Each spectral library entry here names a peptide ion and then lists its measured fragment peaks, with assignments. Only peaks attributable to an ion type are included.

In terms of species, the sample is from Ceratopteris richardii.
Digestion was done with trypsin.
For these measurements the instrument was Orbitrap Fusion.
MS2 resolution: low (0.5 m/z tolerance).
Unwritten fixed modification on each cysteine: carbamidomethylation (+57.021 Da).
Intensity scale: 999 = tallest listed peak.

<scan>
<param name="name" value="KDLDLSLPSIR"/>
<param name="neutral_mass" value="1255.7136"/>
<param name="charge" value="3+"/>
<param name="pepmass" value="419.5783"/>
<mz>236.7 293.2 375.1 376.1 384.3 393.2 472.3 473.2 672.3 785.4</mz>
<y>512 113 61 14 863 214 999 266 229 228</y>
<assignment>"b4²⁺ or y4²⁺" "b5²⁺ or y5²⁺" "y3" "y3 iso1" "b7-H2O²⁺ or y7-H2O²⁺" "b7²⁺ or y7²⁺" "y4" "y4 iso1" "b6 or y6" "b7 or y7"</assignment>
</scan>
How sure: very high

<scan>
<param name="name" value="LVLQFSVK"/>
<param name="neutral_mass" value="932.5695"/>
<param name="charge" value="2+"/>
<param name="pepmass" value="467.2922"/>
<mz>185.1 213.1 326.2 333.3 454.3 458.4 480.2 481.2 601.3 608.3 609.3 721.4 722.4 787.5 820.5</mz>
<y>201 211 20 30 20 130 46 17 52 124 23 999 406 23 27</y>
<assignment>"a2" "b2" "b3" "y3" "b4" "prec-H2O²⁺" "y4" "y4 iso1" "b5" "y5" "y5 iso1" "y6" "y6 iso1" "b7" "y7"</assignment>
</scan>
How sure: very high

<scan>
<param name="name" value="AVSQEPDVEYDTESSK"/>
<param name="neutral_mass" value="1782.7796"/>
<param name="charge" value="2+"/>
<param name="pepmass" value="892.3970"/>
<mz>515.1 666.2 754.9 807.2 826.3 829.3 955.5 958.4 1251.4 1269.5 1270.5 1398.5 1399.5</mz>
<y>217 46 91 158 62 169 52 95 63 999 428 140 89</y>
<assignment>"b5" "y6" "y13-H2O²⁺" "y14²⁺" "b8" "y7" "b9" "y8" "y11-H2O" "y11" "y11 iso1" "y12" "y12 iso1"</assignment>
</scan>
How sure: very high